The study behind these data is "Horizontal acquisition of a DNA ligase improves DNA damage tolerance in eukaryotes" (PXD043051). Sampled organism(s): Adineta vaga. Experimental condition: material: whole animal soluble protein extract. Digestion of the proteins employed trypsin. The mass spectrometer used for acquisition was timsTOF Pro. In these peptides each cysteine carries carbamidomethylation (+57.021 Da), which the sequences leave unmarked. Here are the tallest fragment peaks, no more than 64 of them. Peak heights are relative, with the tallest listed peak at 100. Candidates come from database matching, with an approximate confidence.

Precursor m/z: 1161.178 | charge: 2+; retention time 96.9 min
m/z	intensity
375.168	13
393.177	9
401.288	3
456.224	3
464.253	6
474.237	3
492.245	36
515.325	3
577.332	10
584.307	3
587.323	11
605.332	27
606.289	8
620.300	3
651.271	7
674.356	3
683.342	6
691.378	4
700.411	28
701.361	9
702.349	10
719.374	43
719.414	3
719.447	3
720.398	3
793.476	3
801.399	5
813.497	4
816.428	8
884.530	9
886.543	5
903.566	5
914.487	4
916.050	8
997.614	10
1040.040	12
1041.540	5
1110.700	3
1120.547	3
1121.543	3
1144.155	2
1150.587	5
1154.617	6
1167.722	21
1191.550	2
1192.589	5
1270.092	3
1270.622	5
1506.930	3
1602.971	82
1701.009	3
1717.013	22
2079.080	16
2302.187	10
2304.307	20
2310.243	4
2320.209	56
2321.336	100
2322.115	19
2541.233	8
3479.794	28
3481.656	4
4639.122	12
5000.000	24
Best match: SFSAVINPPQIGILAIGQNLLR (prob. 99%)
Modified residues: none
Elemental formula: C106H177N29O29
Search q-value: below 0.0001
Peak annotations:
375.168	b4-18
393.177	b4
401.288	y3
464.253	a5
474.237	b5-18
492.245	b5
515.325	y4
577.332	a6
587.323	b6-18
605.332	b6
691.378	a7
700.411	y6
701.361	b7-18
702.349	b7-17
719.374	b7
793.476	y15-17^2
813.497	y7
816.428	b8
884.530	y8
997.614	y9
1041.540	b10
1110.700	y10
1154.617	b11
1167.722	y11
1602.971	y15
1717.013	y16
2321.336	precursor